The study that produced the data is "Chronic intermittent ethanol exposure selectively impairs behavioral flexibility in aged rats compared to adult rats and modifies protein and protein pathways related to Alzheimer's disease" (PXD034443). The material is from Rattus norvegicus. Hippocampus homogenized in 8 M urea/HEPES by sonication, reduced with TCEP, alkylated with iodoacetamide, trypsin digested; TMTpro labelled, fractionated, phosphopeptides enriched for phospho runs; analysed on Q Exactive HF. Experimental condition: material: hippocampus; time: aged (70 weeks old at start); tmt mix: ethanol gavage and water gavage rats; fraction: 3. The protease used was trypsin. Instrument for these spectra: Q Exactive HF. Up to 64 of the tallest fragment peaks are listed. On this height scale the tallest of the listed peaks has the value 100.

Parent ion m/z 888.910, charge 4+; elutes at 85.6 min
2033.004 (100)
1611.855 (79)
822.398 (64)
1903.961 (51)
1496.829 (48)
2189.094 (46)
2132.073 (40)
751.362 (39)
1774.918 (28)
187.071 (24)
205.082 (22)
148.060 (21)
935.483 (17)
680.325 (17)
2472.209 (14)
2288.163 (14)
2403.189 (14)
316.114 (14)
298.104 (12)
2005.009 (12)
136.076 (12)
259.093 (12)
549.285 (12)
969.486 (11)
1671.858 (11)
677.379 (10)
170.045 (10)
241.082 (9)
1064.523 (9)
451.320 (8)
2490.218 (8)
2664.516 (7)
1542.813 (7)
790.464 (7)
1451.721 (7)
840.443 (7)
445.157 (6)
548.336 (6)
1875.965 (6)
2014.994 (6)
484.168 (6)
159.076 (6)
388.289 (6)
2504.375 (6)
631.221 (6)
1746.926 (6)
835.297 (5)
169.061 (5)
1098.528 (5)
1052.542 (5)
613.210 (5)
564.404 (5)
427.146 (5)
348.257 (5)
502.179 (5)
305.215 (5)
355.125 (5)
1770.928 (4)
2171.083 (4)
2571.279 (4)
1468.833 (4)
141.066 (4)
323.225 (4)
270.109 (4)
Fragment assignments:
  136.076 imm. Y
  148.060 y1
  187.071 y2-H2O
  205.082 y2
  241.082 internal EE-H2O
  259.093 internal EE
  305.215 tag ion
  316.114 y3-H2O
  445.157 y4-H2O
  548.336 internal K(+304.21)D
  549.285 b2
  631.221 y6-H2O
  677.379 internal EK(+304.21)D
  680.325 b3
  751.362 b4
  790.464 internal LEK(+304.21)D
  822.398 b5
  835.297 y8
  840.443 internal EK(+304.21)DY
  935.483 b6
  1064.523 b7
  1468.833 a8
  1496.829 b8
  1611.855 b9
  1746.926 a10
  1774.918 b10
  1875.965 a11
  1903.961 b11
  2005.009 a12
  2014.994 b12-H2O
  2033.004 b12
  2132.073 b13
  2171.083 b14-H2O
  2189.094 b14
  2288.163 b15
  2403.189 b16
  2472.209 b17-H2O
  2490.218 b17
  2571.279 b18-H2O
Possible identities:
1) (+304.21)-EDMAALEK(+304.21)DYEEVGVDSVEGEGEEEGE - very strong
Mods: a TMTpro tag on the N-terminus and a TMTpro tag on K8; Elemental formula: C136[13C]14H232N30[15N]4O62S; Theoretical neutral mass: 3551.6118 Da; Intensity explained: 84%; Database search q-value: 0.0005; Peptide ends: one end was not made by the enzyme